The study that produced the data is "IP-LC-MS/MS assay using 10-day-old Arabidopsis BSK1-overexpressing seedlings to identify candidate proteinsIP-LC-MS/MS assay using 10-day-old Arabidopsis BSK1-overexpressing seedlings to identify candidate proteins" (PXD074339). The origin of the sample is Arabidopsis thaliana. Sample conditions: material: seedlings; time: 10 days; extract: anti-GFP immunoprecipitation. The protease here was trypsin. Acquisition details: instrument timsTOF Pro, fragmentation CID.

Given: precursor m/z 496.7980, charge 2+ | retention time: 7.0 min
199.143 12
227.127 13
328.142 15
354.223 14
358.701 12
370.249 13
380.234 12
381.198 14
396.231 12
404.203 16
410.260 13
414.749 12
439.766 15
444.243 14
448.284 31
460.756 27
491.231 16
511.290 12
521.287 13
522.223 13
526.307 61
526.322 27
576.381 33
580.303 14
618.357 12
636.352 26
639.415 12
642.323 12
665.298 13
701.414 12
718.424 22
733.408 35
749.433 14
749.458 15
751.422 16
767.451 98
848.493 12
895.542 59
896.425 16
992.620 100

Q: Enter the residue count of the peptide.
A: Its length is 8 residues.

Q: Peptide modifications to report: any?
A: No.

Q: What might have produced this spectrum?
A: PKQIHEIK
Estimated confidence: probable, 95%

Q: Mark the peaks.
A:
- 439.766: y7-NH3++
- 526.307: y4
- 733.408: b6
- 749.433: y6-H2O
- 767.451: y6
- 895.542: y7

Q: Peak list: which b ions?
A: b6.

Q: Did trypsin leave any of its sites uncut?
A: The number of missed sites is 1: after K2.